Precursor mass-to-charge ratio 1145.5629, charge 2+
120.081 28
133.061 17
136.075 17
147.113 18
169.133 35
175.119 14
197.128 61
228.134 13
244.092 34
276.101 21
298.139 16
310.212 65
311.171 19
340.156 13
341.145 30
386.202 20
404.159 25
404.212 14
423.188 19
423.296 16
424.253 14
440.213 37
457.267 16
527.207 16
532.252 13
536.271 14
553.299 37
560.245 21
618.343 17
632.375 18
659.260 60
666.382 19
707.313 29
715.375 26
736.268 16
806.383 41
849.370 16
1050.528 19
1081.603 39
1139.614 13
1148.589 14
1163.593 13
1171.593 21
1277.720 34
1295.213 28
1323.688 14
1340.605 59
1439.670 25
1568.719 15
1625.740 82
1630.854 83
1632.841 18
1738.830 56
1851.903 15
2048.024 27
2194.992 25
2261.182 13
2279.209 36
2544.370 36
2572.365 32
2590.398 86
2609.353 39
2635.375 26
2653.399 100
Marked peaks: 147.113: y1 +K, 404.212: y3 +EQ, 618.343: y5 +TI, 1050.528: y9, 244.092: b2 +NE, 341.145: b3 +P, 440.213: b4 +V, 553.299: b5 +I, 666.382: b6 +L, 386.202: y3-H2O, 423.188: b4-NH3, 536.271: b5-NH3
Peptide call: NEPVILGEVC(cam)ETTTETIEQK (prob. 0.90)
Modifications: carbamidomethylation on C10
Molecular formula: C96H160N24O38S
Calculated monoisotopic mass: 2289.1046 Da
Precursor neutral mass: 2289.111 Da

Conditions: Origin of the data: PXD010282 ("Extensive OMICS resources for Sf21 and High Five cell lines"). The study covers Spodoptera frugiperda and Trichoplusia ni. Sample conditions: strain: Sf21; material: cells; extract: tryptic peptides, high pH reversed-phase prefractionated; method: MaxQuant Andromeda peak list, HCD FTMS. Peptides were produced with trypsin as the protease. Processing: isotope clusters collapsed and converted to charge 1; other peaks left as measured.